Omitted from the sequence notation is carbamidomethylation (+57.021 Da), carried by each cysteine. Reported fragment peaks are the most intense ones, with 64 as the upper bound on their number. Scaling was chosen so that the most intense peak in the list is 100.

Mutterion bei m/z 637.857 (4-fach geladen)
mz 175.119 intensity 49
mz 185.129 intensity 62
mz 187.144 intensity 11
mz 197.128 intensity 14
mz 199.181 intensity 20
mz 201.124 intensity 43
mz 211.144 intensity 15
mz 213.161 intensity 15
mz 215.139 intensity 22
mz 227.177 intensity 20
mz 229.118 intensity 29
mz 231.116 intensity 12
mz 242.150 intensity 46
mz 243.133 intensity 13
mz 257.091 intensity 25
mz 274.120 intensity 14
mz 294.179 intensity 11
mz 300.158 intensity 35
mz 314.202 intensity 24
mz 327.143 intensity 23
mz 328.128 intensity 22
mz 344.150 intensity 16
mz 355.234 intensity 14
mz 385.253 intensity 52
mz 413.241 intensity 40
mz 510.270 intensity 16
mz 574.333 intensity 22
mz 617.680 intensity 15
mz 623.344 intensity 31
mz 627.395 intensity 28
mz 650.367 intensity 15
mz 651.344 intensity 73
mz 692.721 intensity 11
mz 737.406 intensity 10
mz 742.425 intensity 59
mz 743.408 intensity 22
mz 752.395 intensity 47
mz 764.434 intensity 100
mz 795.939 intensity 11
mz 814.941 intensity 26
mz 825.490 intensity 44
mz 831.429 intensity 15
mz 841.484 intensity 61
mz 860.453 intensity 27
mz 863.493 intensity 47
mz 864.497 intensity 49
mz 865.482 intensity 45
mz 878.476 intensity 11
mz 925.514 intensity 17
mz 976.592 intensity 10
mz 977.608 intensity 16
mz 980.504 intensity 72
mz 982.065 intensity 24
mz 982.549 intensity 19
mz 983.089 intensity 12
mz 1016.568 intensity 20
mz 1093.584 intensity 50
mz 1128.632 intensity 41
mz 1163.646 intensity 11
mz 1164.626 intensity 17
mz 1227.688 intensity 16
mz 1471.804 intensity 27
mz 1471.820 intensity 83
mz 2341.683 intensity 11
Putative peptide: WSALQLLQHPFVSSLVDNKPLR (99%)
Formula: C118H186N32O31 | Calculated monoisotopic mass: 2547.3962 Da | Matched intensity: 29% | Bonds covered: 11 of 21 | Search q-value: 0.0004 | Protein match: non-specific serine/threonine protein kinase (slka, F1Q5H3) | Organism: Danio rerio | Neutral mass: 2547.399 Da
Explained peaks: y13 (1471.82) | y7 (841.48) | y6 (742.43) | y3 (385.25) | y1 (175.12) | y10 (1128.63) | y5 (627.40) | y15-NH3++ (860.45) | y17++ (982.07) | y5++ (314.20) | b3-H2O (327.14) | y16++ (925.51) | y11 (1227.69) | internal LQL (355.23) | b2 (274.12) | y14-H2O++ (795.94)

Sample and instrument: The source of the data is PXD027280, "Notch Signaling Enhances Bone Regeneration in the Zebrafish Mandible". Organism: Danio rerio. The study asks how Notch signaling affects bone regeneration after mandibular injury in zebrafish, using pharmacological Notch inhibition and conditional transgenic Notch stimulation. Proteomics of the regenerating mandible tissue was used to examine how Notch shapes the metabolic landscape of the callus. Experimental condition: material: regenerating mandible tissue. The digest was prepared with trypsin. Acquired on Q Exactive HF. The peak lists were processed by MaxQuant, which moves fragments of known charge to their 1+ m/z.